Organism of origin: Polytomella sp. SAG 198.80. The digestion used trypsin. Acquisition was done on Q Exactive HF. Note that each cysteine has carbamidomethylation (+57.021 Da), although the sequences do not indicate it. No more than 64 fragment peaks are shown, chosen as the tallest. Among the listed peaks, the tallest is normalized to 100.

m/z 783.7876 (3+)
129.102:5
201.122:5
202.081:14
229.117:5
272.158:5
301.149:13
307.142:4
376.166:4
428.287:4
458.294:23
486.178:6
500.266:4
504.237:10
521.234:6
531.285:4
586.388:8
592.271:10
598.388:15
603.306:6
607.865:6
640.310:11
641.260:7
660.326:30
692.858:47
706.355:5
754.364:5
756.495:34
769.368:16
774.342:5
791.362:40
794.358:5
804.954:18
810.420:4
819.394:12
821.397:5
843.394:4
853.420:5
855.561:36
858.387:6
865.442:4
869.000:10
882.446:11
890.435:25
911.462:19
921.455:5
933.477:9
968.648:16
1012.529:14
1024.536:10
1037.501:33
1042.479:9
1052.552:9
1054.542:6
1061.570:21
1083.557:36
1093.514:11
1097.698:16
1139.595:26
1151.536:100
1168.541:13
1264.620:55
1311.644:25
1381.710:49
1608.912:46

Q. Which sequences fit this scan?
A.
1. VETGIIKPGEDIEIVGLKPTIK, probability 99%

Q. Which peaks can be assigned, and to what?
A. b13 at 1381.710 | y15 at 1608.912 | y8 at 855.561 | y7 at 756.495 | b11 at 1139.595 | y4 at 458.294 | y15^2 at 804.954 | y9 at 968.648 | y10 at 1097.698 | y16^2 at 869.000 | y5 at 586.388 | b2 at 229.117 | a2 at 201.122 | y1-H2O at 129.102 | int TGI at 272.158 | b5 at 500.266 | y8^2 at 428.287

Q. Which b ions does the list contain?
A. b2, b5, b11 and b13.

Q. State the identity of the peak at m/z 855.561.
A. m/z 855.561 is due to y8, that is, the last 8 residues (VGLKPTIK), charge 1+.

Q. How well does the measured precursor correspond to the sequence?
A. m/z (calc) = 783.7928; error = -6.7 ppm.